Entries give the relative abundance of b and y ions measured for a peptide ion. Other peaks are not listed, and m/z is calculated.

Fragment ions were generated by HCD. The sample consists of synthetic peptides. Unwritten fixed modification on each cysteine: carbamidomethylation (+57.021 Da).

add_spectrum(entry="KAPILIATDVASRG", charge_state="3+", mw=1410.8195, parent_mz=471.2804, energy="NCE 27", msms=[(200.1394, 522, "b2"), (232.1404, 185, "y2"), (245.1426, 541, "y5^2"), (262.1837, 250, "b5^2"), (302.6561, 109, "y6^2"), (318.7258, 1355, "b6^2"), (319.1725, 2299, "y3"), (353.1799, 742, "y7^2"), (354.2444, 1261, "b7^2"), (388.6985, 160, "y8^2"), (390.2096, 10000, "y4"), (404.7682, 483, "b8^2"), (410.2762, 1593, "b4"), (462.2816, 302, "b9^2"), (489.2780, 5767, "y5"), (523.3602, 7637, "b5"), (604.3049, 5762, "y6"), (636.4443, 5034, "b6"), (705.3526, 4705, "y7"), (707.4814, 2382, "b7"), (776.3897, 3145, "y8"), (808.5291, 320, "b8"), (889.4738, 356, "y9"), (923.5560, 2057, "b9"), (1022.6245, 145, "b10")])

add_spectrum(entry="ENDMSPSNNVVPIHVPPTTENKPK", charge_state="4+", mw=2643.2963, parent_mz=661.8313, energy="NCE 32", msms=[(147.1128, 754, "y1"), (244.0928, 240, "b2"), (244.1656, 1353, "y2"), (359.1198, 739, "b3"), (457.7507, 190, "y8^2"), (486.3035, 243, "y4"), (506.2771, 4045, "y9^2"), (577.1923, 344, "b5"), (624.3408, 1017, "y11^2"), (690.0444, 721, "y19^3"), (716.3937, 303, "y6"), (729.4092, 2240, "y13^2"), (778.9434, 1949, "y14^2"), (817.4414, 243, "y7"), (875.3199, 237, "b8"), (914.4942, 935, "y8"), (942.5205, 305, "y17^2"), (989.3629, 621, "b9"), (1011.5469, 10000, "y9"), (1110.6154, 1237, "y10"), (1247.6743, 269, "y11")])

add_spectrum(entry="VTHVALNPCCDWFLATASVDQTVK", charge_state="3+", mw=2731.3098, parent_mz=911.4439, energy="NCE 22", msms=[(147.1128, 743, "y1"), (590.3144, 2698, "y5"), (621.3719, 847, "b6"), (640.3483, 443, "y12^2"), (689.3828, 2406, "y6"), (727.3212, 2812, "b12^2"), (735.4148, 2158, "b7"), (776.4149, 7915, "y7"), (800.8554, 7866, "b13^2"), (847.4520, 5566, "y8"), (857.3975, 10000, "b14^2"), (870.9167, 1533, "y15^2"), (892.9160, 6479, "b15^2"), (943.4398, 3555, "b16^2"), (948.4996, 8311, "y9"), (978.9584, 2683, "b17^2"), (999.4584, 2291, "y17^2"), (1019.5367, 9204, "y10"), (1132.6208, 5083, "y11"), (1267.5558, 600, "b11"), (1279.6892, 2283, "y12")])

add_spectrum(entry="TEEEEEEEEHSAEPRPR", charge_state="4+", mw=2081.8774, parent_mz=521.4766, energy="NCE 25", msms=[(175.1190, 174, "y1"), (231.0975, 5029, "b2"), (263.1664, 4031, "y4^2"), (317.1703, 98, "y8^3"), (360.1401, 684, "b3"), (360.1844, 156, "y9^3"), (363.2063, 162, "y6^2"), (403.1987, 106, "y10^3"), (406.7223, 351, "y7^2"), (446.2129, 371, "y11^3"), (475.2518, 476, "y8^2"), (532.2413, 1196, "y13^3"), (539.7731, 537, "y9^2"), (575.2554, 2272, "y14^3"), (604.2944, 641, "y10^2"), (618.2697, 10000, "y15^3"), (661.2839, 1095, "y16^3"), (668.8157, 632, "y11^2"), (733.3369, 628, "y12^2"), (779.7868, 387, "b13^2"), (797.8582, 790, "y13^2"), (862.3795, 125, "y14^2")])

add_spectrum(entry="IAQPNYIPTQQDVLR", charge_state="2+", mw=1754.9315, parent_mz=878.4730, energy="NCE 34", msms=[(175.1190, 666, "y1"), (185.1284, 668, "b2"), (288.2030, 226, "y2"), (313.1870, 466, "b3"), (387.2714, 1179, "y3"), (478.7616, 226, "y8^2"), (502.2984, 210, "y4"), (535.3036, 32, "y9^2"), (630.3569, 245, "y5"), (687.3461, 146, "b6"), (758.4155, 228, "y6"), (800.4301, 62, "b7"), (859.4632, 386, "y7"), (956.5160, 10000, "y8"), (1069.6000, 1519, "y9"), (1232.6633, 843, "y10"), (1346.7063, 579, "y11"), (1443.7590, 2922, "y12")])

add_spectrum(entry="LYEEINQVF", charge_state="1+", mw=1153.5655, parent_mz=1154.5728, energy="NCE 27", msms=[(166.0863, 355, "y1"), (265.1547, 191, "y2"), (277.1547, 2361, "b2"), (393.2133, 799, "y3"), (406.1973, 2285, "b3"), (507.2562, 2468, "y4"), (535.2399, 10000, "b4"), (620.3402, 2712, "y5"), (648.3239, 4346, "b5"), (762.3668, 3142, "b6"), (878.4254, 297, "y7"), (890.4254, 6313, "b7"), (989.4938, 3796, "b8")])

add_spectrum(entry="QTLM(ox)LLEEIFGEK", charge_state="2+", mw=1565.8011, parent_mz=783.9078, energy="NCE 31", msms=[(147.1128, 5762, "y1"), (230.1135, 2915, "b2"), (333.1768, 2937, "y3"), (480.2453, 6060, "y4"), (593.3293, 3481, "y5"), (722.3719, 2905, "y6"), (851.4146, 8384, "y7"), (964.4986, 10000, "y8"), (1077.5826, 8296, "y9"), (1337.7021, 2859, "y11")])